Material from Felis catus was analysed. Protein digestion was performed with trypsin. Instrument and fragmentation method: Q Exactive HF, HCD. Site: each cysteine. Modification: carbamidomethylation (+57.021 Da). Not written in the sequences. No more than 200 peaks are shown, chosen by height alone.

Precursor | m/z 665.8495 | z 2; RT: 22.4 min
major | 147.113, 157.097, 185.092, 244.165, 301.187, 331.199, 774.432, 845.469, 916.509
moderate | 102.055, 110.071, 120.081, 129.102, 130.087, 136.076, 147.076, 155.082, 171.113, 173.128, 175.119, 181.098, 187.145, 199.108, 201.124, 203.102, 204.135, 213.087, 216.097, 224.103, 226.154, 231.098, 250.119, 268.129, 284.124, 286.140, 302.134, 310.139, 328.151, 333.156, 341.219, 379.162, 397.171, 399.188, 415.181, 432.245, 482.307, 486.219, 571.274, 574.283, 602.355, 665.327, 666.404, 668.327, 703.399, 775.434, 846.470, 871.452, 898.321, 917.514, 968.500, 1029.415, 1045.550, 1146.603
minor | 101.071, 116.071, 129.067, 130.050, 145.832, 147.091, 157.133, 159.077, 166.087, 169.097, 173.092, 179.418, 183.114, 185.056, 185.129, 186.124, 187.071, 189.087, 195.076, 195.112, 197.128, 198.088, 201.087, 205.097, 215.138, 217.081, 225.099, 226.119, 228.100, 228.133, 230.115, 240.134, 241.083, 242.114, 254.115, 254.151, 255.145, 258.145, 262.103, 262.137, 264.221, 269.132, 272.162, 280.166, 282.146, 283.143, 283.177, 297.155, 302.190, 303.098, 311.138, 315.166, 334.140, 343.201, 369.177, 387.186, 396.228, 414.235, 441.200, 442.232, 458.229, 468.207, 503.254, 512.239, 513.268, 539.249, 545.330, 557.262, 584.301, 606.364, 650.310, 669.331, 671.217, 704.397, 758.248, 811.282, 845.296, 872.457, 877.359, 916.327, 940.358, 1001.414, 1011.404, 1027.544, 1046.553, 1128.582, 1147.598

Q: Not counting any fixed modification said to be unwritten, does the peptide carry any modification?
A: Negative.

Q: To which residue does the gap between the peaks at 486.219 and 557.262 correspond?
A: With a residue mass of 71.037, alanine (A) matches the gap of 71.043.

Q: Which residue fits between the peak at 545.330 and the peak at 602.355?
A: Gap 57.025: glycine (G), residue mass 57.021.

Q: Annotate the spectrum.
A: 147.11 y1, 244.17 y2, 331.20 y3, 432.25 y4, 545.33 y5, 602.36 y6, 703.40 y7, 774.43 y8, 845.47 y9, 916.51 y10, 1045.55 y11, 1146.60 y12, 185.09 b2, 286.14 b3, 415.18 b4, 486.22 b5, 557.26 b6, 129.10 y1-H2O, 130.09 y1-NH3, 226.15 y2-H2O, 414.24 y4-H2O, 343.20 y7-H2O 2+, 1027.54 y11-H2O, 1128.58 y12-H2O, 268.13 b3-H2O, 397.17 b4-H2O, 468.21 b5-H2O, 539.25 b6-H2O, 157.10 a2, 258.15 a3, 387.19 a4, 155.08 int AT-H2O, 159.08 int TG, 171.11 int GL, 173.09 int AT, 181.10 int PT-H2O, 187.15 int LT-CO, 189.09 int TS, 197.13 int LT-H2O, 199.11 int PT, 201.09 int EA, 203.10 int TE-CO, 213.09 int TE-H2O, 215.14 int LT, 230.12 int ATG, 231.10 int TE, 254.15 int TGL-H2O, 272.16 int TGL, 284.12 int TEA-H2O, 302.13 int TEA, 310.14 int PTE-H2O, 315.17 int AAAT, 328.15 int PTE, 399.19 int PTEA, 102.06 imm E, 269.13 b3-H2O iso1, 704.40 y7 iso1, 775.43 y8 iso1, 846.47 y9 iso1, 917.51 y10 iso1, 1046.55 y11 iso1, 1147.60 y12 iso1

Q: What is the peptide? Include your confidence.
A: SPTEAAATGLTSPK
Match confidence: 0.99
Other contenders: none in contention

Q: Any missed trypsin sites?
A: Missed sites: 0.

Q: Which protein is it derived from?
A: Neural cell adhesion molecule 1 (NCAM1, A0ABI7ZJP6), residues 1001 to 1014.

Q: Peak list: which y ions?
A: y1, y2, y3, y4, y5, y6, y7, y8, y9, y10, y11 and y12.